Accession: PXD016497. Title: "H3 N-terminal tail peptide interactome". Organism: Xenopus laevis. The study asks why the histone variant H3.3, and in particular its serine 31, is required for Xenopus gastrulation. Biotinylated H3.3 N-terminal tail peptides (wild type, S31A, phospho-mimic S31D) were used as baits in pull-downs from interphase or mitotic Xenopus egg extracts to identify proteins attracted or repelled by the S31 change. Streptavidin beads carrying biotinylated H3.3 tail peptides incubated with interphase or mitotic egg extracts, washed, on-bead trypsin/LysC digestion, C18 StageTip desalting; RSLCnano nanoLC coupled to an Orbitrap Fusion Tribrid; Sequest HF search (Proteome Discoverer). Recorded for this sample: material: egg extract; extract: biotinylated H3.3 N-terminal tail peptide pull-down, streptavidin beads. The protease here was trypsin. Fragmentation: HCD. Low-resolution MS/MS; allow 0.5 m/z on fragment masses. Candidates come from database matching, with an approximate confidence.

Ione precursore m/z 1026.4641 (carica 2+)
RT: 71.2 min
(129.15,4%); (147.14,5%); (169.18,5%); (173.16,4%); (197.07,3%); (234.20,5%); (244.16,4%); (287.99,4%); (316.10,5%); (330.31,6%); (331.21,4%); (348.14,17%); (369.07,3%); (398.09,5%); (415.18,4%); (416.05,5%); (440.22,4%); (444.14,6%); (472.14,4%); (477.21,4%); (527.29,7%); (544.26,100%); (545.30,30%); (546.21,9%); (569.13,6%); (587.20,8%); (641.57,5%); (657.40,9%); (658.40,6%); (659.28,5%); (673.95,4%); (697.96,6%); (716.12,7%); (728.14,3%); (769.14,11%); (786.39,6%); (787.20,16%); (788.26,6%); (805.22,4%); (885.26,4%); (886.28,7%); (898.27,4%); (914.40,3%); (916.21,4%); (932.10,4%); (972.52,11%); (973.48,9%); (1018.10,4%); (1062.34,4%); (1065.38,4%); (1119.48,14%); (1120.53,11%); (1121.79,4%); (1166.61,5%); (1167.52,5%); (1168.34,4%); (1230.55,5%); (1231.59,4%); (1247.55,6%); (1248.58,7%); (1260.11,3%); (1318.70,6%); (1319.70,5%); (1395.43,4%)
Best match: EGMDGDEAQFSVEIPVNSK
Est. probability: 0.99
Mods: none
Elemental formula: C86H134N22O34S
Calculated monoisotopic mass: 2050.9154 Da
Precursor error: -0.8 ppm
Matched intensity: 66%
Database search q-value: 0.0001
From protein: Splicing factor Cactin (cactin.L, A0A1L8HW42)
Location: 643-661
Order taken from the database: E1-E7, P15-V16
Ion assignments:
(129.15,4%) "y1-H2O"; (147.14,5%) "y1"; (169.18,5%) "unassigned"; (173.16,4%) "unassigned"; (197.07,3%) "unassigned"; (234.20,5%) "y2"; (244.16,4%) "unassigned"; (287.99,4%) "unassigned"; (316.10,5%) "unassigned"; (330.31,6%) "unassigned"; (331.21,4%) "unassigned"; (348.14,17%) "y3"; (369.07,3%) "unassigned"; (398.09,5%) "unassigned"; (415.18,4%) "b4-H2O"; (416.05,5%) "unassigned"; (440.22,4%) "unassigned"; (444.14,6%) "unassigned"; (472.14,4%) "b5-H2O"; (477.21,4%) "unassigned"; (527.29,7%) "y5-NH3"; (544.26,100%) "y5"; (545.30,30%) "y5 iso1"; (546.21,9%) "unassigned"; (569.13,6%) "unassigned"; (587.20,8%) "b6-H2O"; (641.57,5%) "unassigned"; (657.40,9%) "y6"; (658.40,6%) "unassigned"; (659.28,5%) "unassigned"; (673.95,4%) "unassigned"; (697.96,6%) "unassigned"; (716.12,7%) "b7-H2O"; (728.14,3%) "unassigned"; (769.14,11%) "unassigned"; (786.39,6%) "y7"; (787.20,16%) "b8-H2O"; (788.26,6%) "b8-H2O iso1"; (805.22,4%) "b8"; (885.26,4%) "unassigned"; (886.28,7%) "unassigned"; (898.27,4%) "unassigned"; (914.40,3%) "unassigned"; (916.21,4%) "b9-NH3"; (932.10,4%) "unassigned"; (972.52,11%) "y9"; (973.48,9%) "unassigned"; (1018.10,4%) "unassigned"; (1062.34,4%) "b10-H2O"; (1065.38,4%) "unassigned"; (1119.48,14%) "y10"; (1120.53,11%) "y10 iso1"; (1121.79,4%) "unassigned"; (1166.61,5%) "unassigned"; (1167.52,5%) "b11"; (1168.34,4%) "b11 iso1"; (1230.55,5%) "y11-NH3"; (1231.59,4%) "y11-NH3 iso1"; (1247.55,6%) "y11"; (1248.58,7%) "b12-H2O"; (1260.11,3%) "unassigned"; (1318.70,6%) "y12"; (1319.70,5%) "y12 iso1"; (1395.43,4%) "b13"